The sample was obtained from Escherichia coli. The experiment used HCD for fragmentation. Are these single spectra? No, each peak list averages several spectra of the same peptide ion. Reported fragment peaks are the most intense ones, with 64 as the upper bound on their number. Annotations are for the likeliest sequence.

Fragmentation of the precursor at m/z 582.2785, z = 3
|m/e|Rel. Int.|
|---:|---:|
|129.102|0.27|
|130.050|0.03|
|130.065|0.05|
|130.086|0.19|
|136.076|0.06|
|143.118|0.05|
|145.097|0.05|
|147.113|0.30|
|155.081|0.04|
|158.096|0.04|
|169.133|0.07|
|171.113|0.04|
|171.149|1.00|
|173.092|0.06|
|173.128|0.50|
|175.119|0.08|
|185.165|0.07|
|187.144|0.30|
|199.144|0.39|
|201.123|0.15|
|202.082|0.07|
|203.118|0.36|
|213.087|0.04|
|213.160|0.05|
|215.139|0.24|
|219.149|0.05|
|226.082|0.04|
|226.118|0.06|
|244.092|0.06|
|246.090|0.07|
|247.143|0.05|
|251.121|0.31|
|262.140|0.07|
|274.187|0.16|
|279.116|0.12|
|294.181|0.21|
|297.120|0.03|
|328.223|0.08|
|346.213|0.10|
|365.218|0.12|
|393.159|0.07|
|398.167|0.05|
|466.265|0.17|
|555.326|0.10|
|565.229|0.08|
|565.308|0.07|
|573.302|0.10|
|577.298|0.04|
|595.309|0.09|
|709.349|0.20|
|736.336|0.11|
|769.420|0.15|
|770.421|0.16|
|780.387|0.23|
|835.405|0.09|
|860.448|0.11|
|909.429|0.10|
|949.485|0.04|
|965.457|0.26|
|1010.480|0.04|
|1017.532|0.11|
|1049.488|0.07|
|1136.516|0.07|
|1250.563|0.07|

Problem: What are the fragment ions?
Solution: y(1) +K (147.11), y(2) +F (294.18), y(3) +A (365.22), y(4) +T (466.27), y(5) +E (595.31), y(6) +N (709.35), y(7) +A (780.39), y(8) +E (909.43), y(9) +T (1010.48), b(2) +VV (199.14), b(3) +F (346.21), y(1)-H2O (129.10), y(1)-NH3 (130.09), y(5)-H2O (577.30), y(10)-H2O (1049.49), y(11)-H2O (1136.52), y(12)-H2O (1250.56), a(2) (171.15), internal-TA-CO (145.10), internal-TA-H2O (155.08), internal-TA (173.09), internal-NS (202.08), internal-VF-CO (219.15), internal-NE-H2O (226.08), internal-NE (244.09), internal-MN (246.09), internal-VF (247.14), internal-FM-CO (251.12), internal-FM (279.12), internal-FMN (393.16)

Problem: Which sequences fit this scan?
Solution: VVFMNSGTEANETAFK
Confidence: 0.99